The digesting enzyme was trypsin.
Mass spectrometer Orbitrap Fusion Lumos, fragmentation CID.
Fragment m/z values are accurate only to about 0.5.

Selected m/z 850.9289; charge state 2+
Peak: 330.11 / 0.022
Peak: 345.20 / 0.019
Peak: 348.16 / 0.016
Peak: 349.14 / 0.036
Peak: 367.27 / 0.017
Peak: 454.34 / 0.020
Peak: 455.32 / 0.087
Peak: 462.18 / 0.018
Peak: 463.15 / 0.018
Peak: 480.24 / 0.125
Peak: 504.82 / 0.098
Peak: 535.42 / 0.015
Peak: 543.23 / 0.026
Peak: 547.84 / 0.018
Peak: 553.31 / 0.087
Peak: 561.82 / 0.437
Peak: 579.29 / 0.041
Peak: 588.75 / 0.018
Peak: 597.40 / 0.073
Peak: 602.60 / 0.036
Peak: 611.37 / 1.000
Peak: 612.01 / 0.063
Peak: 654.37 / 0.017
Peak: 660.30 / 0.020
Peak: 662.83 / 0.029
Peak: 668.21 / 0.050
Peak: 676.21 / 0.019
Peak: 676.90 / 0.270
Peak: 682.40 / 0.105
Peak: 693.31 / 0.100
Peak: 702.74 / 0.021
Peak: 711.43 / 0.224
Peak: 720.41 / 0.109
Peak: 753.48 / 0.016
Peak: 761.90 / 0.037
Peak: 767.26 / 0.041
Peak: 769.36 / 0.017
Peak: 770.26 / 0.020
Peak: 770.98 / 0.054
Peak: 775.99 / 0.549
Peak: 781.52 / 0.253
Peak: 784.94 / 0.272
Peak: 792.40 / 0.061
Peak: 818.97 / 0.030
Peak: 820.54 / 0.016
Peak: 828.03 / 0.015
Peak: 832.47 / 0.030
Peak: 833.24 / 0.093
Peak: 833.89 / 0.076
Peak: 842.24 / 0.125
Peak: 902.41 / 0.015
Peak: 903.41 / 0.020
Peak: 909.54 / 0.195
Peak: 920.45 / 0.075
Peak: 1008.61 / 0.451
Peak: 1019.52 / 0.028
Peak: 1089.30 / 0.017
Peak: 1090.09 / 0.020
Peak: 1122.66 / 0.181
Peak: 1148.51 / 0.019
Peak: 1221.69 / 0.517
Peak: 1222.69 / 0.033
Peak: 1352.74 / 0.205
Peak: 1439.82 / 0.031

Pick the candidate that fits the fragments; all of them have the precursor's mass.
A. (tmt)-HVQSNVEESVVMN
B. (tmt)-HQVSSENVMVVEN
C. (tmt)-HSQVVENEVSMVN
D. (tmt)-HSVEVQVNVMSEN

Answer: D, (tmt)-HSVEVQVNVMSEN.

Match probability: 99%
Interpreted peaks:
349.14 → y3
367.27 → b1
454.34 → b2
455.32 → b6^2+
480.24 → y4
504.82 → b7^2+
553.31 → b3
561.82 → b8^2+
579.29 → y5
611.37 → b9^2+
676.90 → b10^2+
682.40 → b4
693.31 → y6
711.43 → b11-18^2+
720.41 → b11^2+
775.99 → b12-18^2+
781.52 → b5
784.94 → b12^2+
792.40 → y7
842.24 → precursor-18^2+
902.41 → y8-18
909.54 → b6
920.45 → y8
1008.61 → b7
1019.52 → y9
1122.66 → b8
1221.69 → b9
1222.69 → b9 isotope
1352.74 → b10
1439.82 → b11